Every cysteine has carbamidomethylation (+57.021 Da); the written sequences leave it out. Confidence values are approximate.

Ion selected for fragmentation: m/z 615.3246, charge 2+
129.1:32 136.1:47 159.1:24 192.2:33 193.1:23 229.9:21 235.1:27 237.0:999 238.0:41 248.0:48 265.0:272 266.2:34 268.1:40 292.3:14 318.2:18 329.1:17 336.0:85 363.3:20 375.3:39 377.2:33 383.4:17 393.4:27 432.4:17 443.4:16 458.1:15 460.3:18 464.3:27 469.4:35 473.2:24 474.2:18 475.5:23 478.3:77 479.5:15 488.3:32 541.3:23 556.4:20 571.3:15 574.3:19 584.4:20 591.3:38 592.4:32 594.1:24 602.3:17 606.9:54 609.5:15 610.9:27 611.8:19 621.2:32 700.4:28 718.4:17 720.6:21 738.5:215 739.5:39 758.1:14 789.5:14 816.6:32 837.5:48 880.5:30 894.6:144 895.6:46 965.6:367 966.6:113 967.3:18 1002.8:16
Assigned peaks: y1-H2O+ at 129.1 | immonium Y at 136.1 | a2+ at 237.0 | b2+ at 265.0 | b3+ at 336.0 | b4-H2O+ at 375.3 | y3+ at 377.2 | a5+ at 464.3 | y4+ at 478.3 | y5+ at 591.3 | b6-H2O+ at 621.2 | y6+ at 738.5 | y6+ M+1 at 739.5 | y7+ at 837.5 | y8+ at 894.6 | y8+ M+1 at 895.6 | y9+ at 965.6 | y9+ M+1 at 966.6
Proposed peptide: TYAGVFITETK
Confidence: near certain, 99%
Modifications: none
Formula: C57H88N12O18
Calculated monoisotopic mass: 1228.6340 Da
Mass error: +0.6 ppm
Share of listed intensity explained: 71%
Bond coverage: 7 of 10
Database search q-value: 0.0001
Observed mass: 1228.635 Da
Residues whose order the peaks leave open: T1-Y2, E9-K11

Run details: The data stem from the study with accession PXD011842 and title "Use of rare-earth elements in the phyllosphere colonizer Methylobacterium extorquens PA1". Sample organism: Methylorubrum extorquens PA1. Experimental condition: strain: PA1; material: bacterial cells; setting: in planta (Arabidopsis thaliana phyllosphere). Digestion was done with trypsin. Mass spectrometer Orbitrap Fusion, fragmentation HCD. Fragment tolerance: 0.5 m/z.